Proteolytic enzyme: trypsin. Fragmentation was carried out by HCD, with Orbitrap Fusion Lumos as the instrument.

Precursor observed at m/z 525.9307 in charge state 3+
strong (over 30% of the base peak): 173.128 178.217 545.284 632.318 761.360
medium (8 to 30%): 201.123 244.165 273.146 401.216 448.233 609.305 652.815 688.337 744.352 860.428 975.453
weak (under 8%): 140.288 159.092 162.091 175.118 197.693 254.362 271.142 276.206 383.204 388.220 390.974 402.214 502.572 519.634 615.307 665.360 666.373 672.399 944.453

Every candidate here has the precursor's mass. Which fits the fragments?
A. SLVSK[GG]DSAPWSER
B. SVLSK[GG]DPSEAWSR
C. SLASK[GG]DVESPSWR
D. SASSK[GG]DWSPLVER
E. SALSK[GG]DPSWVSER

Best fit: C
How many b and y ions does each candidate match? 3 for A, 2 for B, 12 for C, 1 for D and 5 for E.

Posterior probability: 99%
Peak annotations: y(1) (175.118); y(3) (448.233); y(4) (545.284); y(4)++ (273.146); y(5) (632.318); y(6) (761.360); y(7) (860.428); y(8) (975.453); y(9)++ (609.305); y(10)++ (652.815); y(11)++ (688.337); b(2) (201.123); a(2) (173.128); a(3) (244.165); internal ASK[GG]-H2O (383.204); internal ASK[GG] (401.216); immonium W (159.092)